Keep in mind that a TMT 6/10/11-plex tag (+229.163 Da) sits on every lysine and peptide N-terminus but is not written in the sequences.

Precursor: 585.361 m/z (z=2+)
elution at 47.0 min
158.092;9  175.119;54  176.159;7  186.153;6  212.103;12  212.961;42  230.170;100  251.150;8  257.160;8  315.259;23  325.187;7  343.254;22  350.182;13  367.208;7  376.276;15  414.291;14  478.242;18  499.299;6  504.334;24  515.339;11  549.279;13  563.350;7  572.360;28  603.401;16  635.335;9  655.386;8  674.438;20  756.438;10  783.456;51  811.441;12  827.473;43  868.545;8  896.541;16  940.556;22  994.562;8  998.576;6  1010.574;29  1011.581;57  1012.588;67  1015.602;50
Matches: {"IATGPNIVR": "99%"}
Theoretical neutral mass: 1168.7131 Da
Bond coverage: 7 of 8
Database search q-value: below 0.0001
Observed mass: 1168.707 Da
Annotation: cleaved tag 230.170 | y1 175.119 | b6 783.456 | y8 827.473 | b4 572.360 | a1 315.259 | b1 343.254 | b7 896.541 | b2 414.291 | b3 515.339 | y7 756.438 | y1-NH3 158.092 | a7 868.545 | y2-NH3 257.160 | y6 655.386 | PNI internal 325.187

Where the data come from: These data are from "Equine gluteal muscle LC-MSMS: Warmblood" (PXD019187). Organism(s): Equus caballus. The sample: strain: Warmblood; material: gluteus medius muscle; mixed groups: myofibrillar myopathy and control horses in one TMT10 set; extract: RIPA buffer protein extract, tryptic peptides. The proteins had been digested by trypsin. These spectra were measured on Q Exactive HF.